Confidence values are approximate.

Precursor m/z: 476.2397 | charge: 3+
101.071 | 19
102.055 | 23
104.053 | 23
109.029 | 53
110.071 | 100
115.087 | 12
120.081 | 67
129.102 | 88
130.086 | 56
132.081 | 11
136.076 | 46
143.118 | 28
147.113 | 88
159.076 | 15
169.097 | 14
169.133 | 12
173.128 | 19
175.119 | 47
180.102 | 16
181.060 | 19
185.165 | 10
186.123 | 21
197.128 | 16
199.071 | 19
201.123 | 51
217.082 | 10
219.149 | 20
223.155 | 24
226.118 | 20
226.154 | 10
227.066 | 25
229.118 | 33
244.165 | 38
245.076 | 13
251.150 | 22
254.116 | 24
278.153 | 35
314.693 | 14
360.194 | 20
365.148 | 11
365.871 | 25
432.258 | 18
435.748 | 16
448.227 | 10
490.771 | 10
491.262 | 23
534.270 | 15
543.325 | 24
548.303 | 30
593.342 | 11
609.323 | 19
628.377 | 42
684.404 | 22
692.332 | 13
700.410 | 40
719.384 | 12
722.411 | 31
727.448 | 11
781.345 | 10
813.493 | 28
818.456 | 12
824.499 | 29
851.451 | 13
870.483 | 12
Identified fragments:
101.07	imm(Q)
102.06	a1
104.05	imm(M)
110.07	imm(H)
129.10	y1-H2O
130.09	y1-NH3
147.11	y1
217.08	a2
227.07	b2-H2O
245.08	b2
278.15	y2
360.19	y3-NH3
365.87	y9 3+
435.75	y7 2+
490.77	y8-H2O 2+
491.26	y8-NH3 2+
548.30	y9 2+
719.38	PQSH(cam)VL internal
870.48	y7
Ranking:
1. EDSPQSH(cam)VLVMK (confidence 0.35)
Measured neutral mass: 1425.697 Da

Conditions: Biological source: Mus musculus. Recorded for this sample: genotype: wild type. The digestion used trypsin. MS instrument: Q Exactive Plus | fragmentation: HCD.